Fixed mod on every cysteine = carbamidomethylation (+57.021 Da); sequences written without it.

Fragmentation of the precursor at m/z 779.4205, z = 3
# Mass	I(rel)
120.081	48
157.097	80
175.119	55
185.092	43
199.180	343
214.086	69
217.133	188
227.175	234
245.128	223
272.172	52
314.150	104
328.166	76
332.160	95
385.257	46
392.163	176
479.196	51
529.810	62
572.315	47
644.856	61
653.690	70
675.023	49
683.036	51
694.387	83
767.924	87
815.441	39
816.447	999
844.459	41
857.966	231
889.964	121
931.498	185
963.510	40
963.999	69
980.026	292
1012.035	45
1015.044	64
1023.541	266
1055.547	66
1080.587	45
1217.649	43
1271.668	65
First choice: LLSPFM(+15.99)PFVTEELFQRLPR
Assignment confidence: confident, 99%
Precursor mass error: -0.1 ppm
Bonds covered: 12 of 18
Protein match: Valine--tRNA ligase (VARS1, P26640)
Location: 1059-1077
Taxon: Homo sapiens
Precursor neutral mass: 2335.240 Da
Peak annotations: [(816.447, "y13++"), (199.180, "a2"), (980.026, "y16-CH4SO++"), (1023.541, "y17-CH4SO++"), (227.175, "b2"), (857.966, "y14-CH4SO++"), (245.128, "internal PF"), (217.133, "internal PF-CO"), (931.498, "y15-CH4SO++"), (392.163, "internal PFM(+15.99)"), (889.964, "y14++"), (314.150, "internal SPF-H2O"), (332.160, "internal SPF"), (767.924, "y12++"), (694.387, "y11++"), (157.097, "internal SP-CO"), (1055.547, "y17++"), (1271.668, "y10-NH3"), (529.810, "y8++"), (644.856, "y10++"), (175.119, "y1"), (272.172, "y2"), (479.196, "internal SPFM(+15.99)"), (675.023, "y16+++"), (120.081, "imm. F"), (385.257, "y3"), (1012.035, "y16++"), (185.092, "internal SP"), (963.510, "y15++")]

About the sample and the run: Species: Homo sapiens. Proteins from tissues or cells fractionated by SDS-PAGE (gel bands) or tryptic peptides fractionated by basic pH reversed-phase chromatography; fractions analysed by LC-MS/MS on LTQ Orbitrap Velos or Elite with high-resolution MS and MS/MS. The peptides come from proteins digested with trypsin. The peptide ions were fragmented by HCD.